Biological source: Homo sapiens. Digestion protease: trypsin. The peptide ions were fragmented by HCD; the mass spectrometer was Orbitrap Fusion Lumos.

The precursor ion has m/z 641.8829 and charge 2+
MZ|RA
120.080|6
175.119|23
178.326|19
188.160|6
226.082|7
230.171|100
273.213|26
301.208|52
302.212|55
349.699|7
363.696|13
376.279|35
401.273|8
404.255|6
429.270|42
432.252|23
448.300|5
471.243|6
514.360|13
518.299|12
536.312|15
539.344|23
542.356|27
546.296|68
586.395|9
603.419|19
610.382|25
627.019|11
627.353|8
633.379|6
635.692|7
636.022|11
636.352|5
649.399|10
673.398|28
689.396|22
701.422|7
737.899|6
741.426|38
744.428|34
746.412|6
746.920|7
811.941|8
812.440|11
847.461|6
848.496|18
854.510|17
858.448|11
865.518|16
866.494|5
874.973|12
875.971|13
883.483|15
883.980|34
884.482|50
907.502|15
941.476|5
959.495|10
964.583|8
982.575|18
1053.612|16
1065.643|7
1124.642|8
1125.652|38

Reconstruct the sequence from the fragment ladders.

The precursor m/z of 641.8829 at charge 2+ translates to a neutral mass of 1281.751 Da.

y-ion series, C-terminus onward, starting at 19.018 (water plus a proton):
y1 376.279: +357.261 = K(+229.16)
y2 539.344: +163.065 = Y
y3 610.382: +71.038 = A
y4 741.426: +131.044 = M
y5 854.510: +113.084 = L/I
y6 982.575: +128.065 = Q
Spacing between the final y ion and MH+: 300.18 = A with the terminal +229.16

b ladder as read from the N-terminus, with a proton (1.007) as the base:
b1 301.208: +300.201 = A with the terminal +229.16
b2 429.270: +128.062 = Q
b3 542.356: +113.086 = L/I
b4 673.398: +131.042 = M
b5 744.428: +71.030 = A
b6 907.502: +163.074 = Y
End of the b ladder to MH+ - H2O: 357.25 = K(+229.16)

matched_peptide = (tmt)-AQIMAYK(tmt); calculated_mass = 1281.752 Da. Note that the steps do not separate L from I.

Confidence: confident
Fragment assignments: 230.171 = intact tag, 301.208 = b1, 429.270 = b2, 741.426 = y4, 376.279 = y1, 744.428 = b5, 673.398 = b4, 542.356 = b3, 273.213 = a1, 610.382 = y3, 539.344 = y2, 982.575 = y6, 854.510 = y5, 907.502 = b6, 514.360 = a3, 401.273 = a2, 633.379 = prec-NH3++